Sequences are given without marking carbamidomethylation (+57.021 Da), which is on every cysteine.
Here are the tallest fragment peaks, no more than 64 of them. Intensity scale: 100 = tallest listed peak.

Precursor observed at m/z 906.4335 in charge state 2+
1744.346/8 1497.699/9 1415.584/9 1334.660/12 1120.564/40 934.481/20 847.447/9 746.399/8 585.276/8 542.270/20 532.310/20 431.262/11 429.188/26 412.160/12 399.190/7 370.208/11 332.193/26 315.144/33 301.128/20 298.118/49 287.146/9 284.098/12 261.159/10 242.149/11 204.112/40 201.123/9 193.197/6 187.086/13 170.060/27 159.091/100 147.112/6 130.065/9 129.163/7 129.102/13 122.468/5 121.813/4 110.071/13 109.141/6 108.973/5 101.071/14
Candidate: WQYDVWSTDVTVANK
Assignment confidence: 99%
Mods: none
Formula: C83H118N20O26
Calculated monoisotopic mass: 1810.8526 Da
Precursor mass error: -0.1 ppm
Bond coverage: 11 of 14
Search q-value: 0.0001
Observed mass: 1810.852 Da
Order not shown by the fragments: W1-Q2, D4-V5, D9-V10
Labelled peaks: {"imm W": 159.091, "b(2)-NH3": 298.118, "y(10)": 1120.564, "b(2)": 315.144, "y(3)": 332.193, "y(9)": 934.481, "y(5)": 532.310, "imm Q": 101.071, "y(1)-H2O": 129.102, "y(12)": 1334.660, "y(4)": 431.262, "y(2)": 261.159, "y(8)": 847.447, "int VT": 201.123, "y(13)": 1497.699, "a(2)": 287.146, "y(7)": 746.399, "y(1)": 147.112}

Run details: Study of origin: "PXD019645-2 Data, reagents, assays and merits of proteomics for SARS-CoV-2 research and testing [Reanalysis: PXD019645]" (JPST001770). The enzyme used for digestion was trypsin. The mass spectrometer used for acquisition was Orbitrap Fusion Lumos.